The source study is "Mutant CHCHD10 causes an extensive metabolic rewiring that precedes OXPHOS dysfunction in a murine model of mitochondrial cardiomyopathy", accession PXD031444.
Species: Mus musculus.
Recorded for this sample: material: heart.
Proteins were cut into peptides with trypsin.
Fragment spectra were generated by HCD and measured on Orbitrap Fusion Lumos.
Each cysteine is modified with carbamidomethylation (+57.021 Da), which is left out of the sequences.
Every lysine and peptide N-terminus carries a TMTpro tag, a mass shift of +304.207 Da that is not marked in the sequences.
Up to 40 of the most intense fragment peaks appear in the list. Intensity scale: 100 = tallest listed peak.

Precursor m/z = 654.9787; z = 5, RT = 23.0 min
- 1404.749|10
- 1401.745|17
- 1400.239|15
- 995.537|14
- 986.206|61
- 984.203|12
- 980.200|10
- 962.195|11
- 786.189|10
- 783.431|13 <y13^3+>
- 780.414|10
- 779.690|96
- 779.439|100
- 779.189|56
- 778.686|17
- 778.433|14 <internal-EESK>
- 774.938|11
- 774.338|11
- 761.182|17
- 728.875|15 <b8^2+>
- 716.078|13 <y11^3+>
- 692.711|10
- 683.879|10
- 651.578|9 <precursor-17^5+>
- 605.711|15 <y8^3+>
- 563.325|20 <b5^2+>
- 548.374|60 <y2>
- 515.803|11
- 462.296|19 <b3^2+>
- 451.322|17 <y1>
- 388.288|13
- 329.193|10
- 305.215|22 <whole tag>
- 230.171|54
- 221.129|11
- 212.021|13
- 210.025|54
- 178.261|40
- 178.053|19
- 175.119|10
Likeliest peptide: KADSDSEDKGEESKPK
Estimated probability: 90%
Other possibilities: none
Elemental formula: C110[13C]35H241N25[15N]10O47
Error: +4.6 ppm
Matched intensity: 23%
Backbone bonds with an ion: 5 of 15
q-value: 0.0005
Protein match: Chromobox protein homolog 1 (Cbx1, P83917)
Taxon: Mus musculus
Precursor neutral mass: 3269.857 Da
Order not fixed by the main ion series: K1-D3, S4-D5, S6-D8, K9-K14